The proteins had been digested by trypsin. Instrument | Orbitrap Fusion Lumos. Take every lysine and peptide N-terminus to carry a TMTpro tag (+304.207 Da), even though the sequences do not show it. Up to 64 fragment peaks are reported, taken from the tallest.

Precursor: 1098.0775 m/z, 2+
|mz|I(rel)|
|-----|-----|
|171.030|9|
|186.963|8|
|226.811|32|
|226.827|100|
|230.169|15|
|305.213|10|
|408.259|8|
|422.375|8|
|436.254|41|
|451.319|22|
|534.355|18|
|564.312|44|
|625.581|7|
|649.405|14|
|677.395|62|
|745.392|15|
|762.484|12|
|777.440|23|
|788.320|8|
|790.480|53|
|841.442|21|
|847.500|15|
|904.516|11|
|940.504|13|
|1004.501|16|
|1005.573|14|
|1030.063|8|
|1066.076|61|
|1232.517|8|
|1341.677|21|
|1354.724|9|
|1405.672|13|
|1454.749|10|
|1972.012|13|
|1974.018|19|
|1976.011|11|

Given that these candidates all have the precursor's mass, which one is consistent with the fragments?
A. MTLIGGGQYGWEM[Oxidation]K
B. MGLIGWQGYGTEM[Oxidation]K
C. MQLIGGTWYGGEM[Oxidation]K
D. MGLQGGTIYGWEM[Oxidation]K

Selected: C, MQLIGGTWYGGEM[Oxidation]K. Matches among the b and y ions: 2 for A, 2 for B, 12 for C and 2 for D.

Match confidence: 0.99
Labelled peaks: {"b3": 677.395, "precursor-CH4SO++": 1066.076, "b4": 790.480, "b2": 564.312, "b1": 436.254, "y5-CH4SO": 777.440, "y1": 451.319, "y10-CH4SO": 1341.677, "y5": 841.442, "y2-CH4SO": 534.355, "y6": 1004.501, "b5": 847.500, "b7": 1005.573, "a3": 649.405, "y10": 1405.672, "y6-CH4SO": 940.504, "a4": 762.484, "b6": 904.516, "intact tag": 305.213, "y11-CH4SO": 1454.749, "b9": 1354.724, "a1": 408.259}